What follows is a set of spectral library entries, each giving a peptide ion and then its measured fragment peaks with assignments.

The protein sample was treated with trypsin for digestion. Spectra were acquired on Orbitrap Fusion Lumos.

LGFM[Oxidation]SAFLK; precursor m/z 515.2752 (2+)
102.055 11
110.071 6
120.080 83 F immonium
129.066 3
129.102 20 y1-18
130.086 17 y1-17
136.076 5
143.118 9 a2
147.113 32 y1
171.113 17 b2
175.119 10
177.102 19 internal GF-28
185.165 4
198.087 3
203.118 3
205.097 7 internal GF
212.103 4
214.086 12
215.114 3
216.098 2
231.113 7
233.165 3 internal FL-28
235.075 4 internal M[Oxidation]S
240.098 2
242.187 3 y2-18
249.124 3
251.150 4
260.197 21 y2
261.158 3 internal FL
269.124 5
273.160 2
286.150 2
295.111 5 internal FM[Oxidation]
295.142 2
305.161 5
306.111 4 internal M[Oxidation]SA
306.146 11 internal SAF
315.177 4
318.182 7 b3
322.188 9
331.234 3
342.145 12
350.199 3
352.133 4 internal GFM[Oxidation]
370.139 3
384.188 3
385.720 3
389.182 4
407.265 23 y3
419.229 3 internal SAFL
425.186 4
435.172 3
446.203 3
453.180 9 internal FM[Oxidation]SA
453.230 4
457.249 3
465.219 3 b4
475.166 3
478.302 12 y4
492.196 6
497.244 4
498.234 5
510.204 6
536.255 2
540.260 18
547.323 3 y5-18
559.288 2 b6-64
565.335 51 y5
575.258 6
581.378 5
586.310 3
593.274 6
605.284 6
621.345 6
623.291 5 b6
639.260 7
641.311 11
648.372 43 y6-64
657.271 7
694.355 2 y6-18
694.462 3
702.365 2
706.356 7 b7-64
712.372 63 y6
725.467 4
752.360 3
768.401 3
770.366 6
789.376 3
795.435 43
801.437 4
831.523 11
834.449 4
852.461 100 y8-64
859.439 41 y7
898.455 3 y8-18
899.411 31
915.471 5
916.460 89 y8
999.644 2
Probability correct: 99%

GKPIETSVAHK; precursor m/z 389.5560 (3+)
110.066 20
129.102 100 y1-18
130.050 2
130.086 4 y1-17
136.076 1
139.086 3
141.102 4
147.113 7 y1
156.076 7
159.112 5
161.092 1
166.061 2
169.097 8 b2-17
175.119 2
181.108 6
183.149 64
184.636 4
185.092 1
186.124 18 b2
187.108 2
189.087 1
192.077 5
209.103 26
211.144 21
213.087 1
215.139 2
227.114 5
227.642 1 y4^2
229.165 2
237.159 1
243.134 2
248.150 2
254.149 2 b5-18^2
258.144 1 internal SVA
266.161 21 y2-18
270.145 2 internal TSV-18
271.157 1 y5^2
280.129 1
284.172 32 y2
288.155 1 internal TSV
297.156 2
300.119 2
300.203 2
308.171 5 internal VAH
312.192 1
315.165 1
320.172 3
326.178 3
337.198 4 y3-18
339.239 1 internal KPI
340.187 18 internal PIE
355.209 29 y3
359.192 1 internal TSVA
367.214 4
368.265 2 a4
371.193 1
377.194 1 y7-18^2
379.234 8 b4-17
381.177 1
395.203 4 internal SVAH
396.260 7 b4
399.188 3
413.212 3
423.223 4
436.268 1 y4-18
441.234 4 internal PIET
452.285 2
454.277 15 y4
468.260 4
488.238 1
492.245 2
496.257 5
506.275 1
508.277 2 b5-17
510.256 4
514.263 2
523.297 3 y5-18
525.302 4 b5
528.269 2 internal PIETS
541.309 20 y5
565.346 2
567.291 2
579.291 2
589.277 1
597.301 3
607.285 3
609.327 2 b6-17
624.344 3 y6-18
625.294 6
642.354 17 y6
735.377 4
736.370 1
738.375 2
753.387 15 y7-18
771.397 26 y7
848.463 2
866.465 4 b9-17
884.481 13 y8
963.518 3 y9-18
981.534 4 y9
Probability correct: 99%